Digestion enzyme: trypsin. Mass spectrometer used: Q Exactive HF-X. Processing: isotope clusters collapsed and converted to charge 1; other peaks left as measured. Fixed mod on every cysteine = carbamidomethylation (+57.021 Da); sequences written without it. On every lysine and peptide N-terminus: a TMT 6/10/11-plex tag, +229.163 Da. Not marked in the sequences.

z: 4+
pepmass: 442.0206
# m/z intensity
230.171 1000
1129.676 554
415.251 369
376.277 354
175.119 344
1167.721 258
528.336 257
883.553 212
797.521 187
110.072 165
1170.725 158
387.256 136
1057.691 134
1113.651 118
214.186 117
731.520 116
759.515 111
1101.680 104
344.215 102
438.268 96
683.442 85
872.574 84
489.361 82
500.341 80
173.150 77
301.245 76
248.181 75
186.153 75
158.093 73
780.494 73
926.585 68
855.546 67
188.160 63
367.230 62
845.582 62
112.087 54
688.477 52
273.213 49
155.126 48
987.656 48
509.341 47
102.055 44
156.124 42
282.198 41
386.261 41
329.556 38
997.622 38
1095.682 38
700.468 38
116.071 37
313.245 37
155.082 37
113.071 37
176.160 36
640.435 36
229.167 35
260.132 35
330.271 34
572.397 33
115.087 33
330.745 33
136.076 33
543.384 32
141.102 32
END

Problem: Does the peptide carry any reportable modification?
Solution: Affirmative: oxidation on M7.

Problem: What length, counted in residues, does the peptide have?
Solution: 9 residues.

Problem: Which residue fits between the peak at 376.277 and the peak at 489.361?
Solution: Gap 113.084: leucine or isoleucine (L/I), residue mass 113.084.

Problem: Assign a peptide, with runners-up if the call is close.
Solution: RKEAADM[+15.9949]LK (0.98)

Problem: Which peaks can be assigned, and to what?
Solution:
| m/z | ion |
|---|---|
| 102.055 | imm(E) |
| 112.087 | imm(R-17) |
| 230.171 | tag ion |
| 376.277 | y1 |
| 489.361 | y2 |
| 572.397 | y3-64 |
| 855.546 | b3-17 |
| 872.574 | b3 |
| 926.585 | b4-17 |
| 997.622 | b5-17 |
| 1101.680 | a6 |
| 1129.676 | b6 |

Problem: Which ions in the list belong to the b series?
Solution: b3 and b6.